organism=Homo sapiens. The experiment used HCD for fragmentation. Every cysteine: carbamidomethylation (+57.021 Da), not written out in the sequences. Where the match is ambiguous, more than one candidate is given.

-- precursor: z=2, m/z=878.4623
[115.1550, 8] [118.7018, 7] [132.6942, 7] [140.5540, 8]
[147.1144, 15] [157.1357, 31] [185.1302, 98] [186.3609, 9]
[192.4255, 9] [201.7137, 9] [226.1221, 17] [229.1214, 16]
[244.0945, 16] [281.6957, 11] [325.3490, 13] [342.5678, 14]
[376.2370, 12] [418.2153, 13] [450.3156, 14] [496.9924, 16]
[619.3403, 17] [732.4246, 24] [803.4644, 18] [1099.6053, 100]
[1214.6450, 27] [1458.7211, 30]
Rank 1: ALIDEDPQAALEELTK - 0.99
Mods: none
Calculated mass: 1754.8938 Da
Mass error: +9.2 ppm
Explained intensity: 70%
Protein match: Protein SGT1 homolog (SUGT1, Q9Y2Z0)
Observed mass: 1754.910 Da
Annotated peaks:
  147.1144 y1
  157.1357 a2
  185.1302 b2
  226.1221 int(PQ)
  229.1214 int(ID)
  619.3403 y5
  732.4246 y6
  803.4644 y7
  1099.6053 y10
  1214.6450 y11
  1458.7211 y13